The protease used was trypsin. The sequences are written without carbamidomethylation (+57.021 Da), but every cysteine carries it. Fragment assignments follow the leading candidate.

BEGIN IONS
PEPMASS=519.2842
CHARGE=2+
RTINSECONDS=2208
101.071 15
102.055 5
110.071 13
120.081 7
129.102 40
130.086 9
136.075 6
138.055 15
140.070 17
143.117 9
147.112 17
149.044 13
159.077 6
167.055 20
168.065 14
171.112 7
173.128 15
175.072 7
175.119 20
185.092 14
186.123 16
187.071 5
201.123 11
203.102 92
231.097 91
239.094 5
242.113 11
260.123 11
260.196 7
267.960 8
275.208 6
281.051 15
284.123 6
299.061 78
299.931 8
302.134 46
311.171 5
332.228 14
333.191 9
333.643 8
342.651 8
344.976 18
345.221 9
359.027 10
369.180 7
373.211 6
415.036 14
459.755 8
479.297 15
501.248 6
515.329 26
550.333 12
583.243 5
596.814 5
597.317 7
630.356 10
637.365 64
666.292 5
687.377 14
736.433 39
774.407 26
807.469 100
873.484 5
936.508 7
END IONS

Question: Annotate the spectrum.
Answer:
y1 147.112
y2 275.208
y3 332.228
y4 479.297
y5 550.333
y6 637.365
y7 736.433
y8 807.469
y9 936.508
b2 231.097
b3 302.134
y1-H2O 129.102
y1-NH3 130.086
y9-H2O++ 459.755
b3-H2O 284.123
a2 203.102
AV-CO internal 143.117
SA internal 159.077
AV internal 171.112
GK internal 186.123
FGK internal 333.191
imm E 102.055
imm F 120.081

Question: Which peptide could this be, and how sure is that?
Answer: TEAVSAFGKK
Chance of being right: 0.99

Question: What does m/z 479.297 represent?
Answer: The ion y4 gives the peak at m/z 479.297; it corresponds to the last 4 residues (FGKK), charge 1+.

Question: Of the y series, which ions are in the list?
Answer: y1, y2, y3, y4, y5, y6, y7, y8 and y9.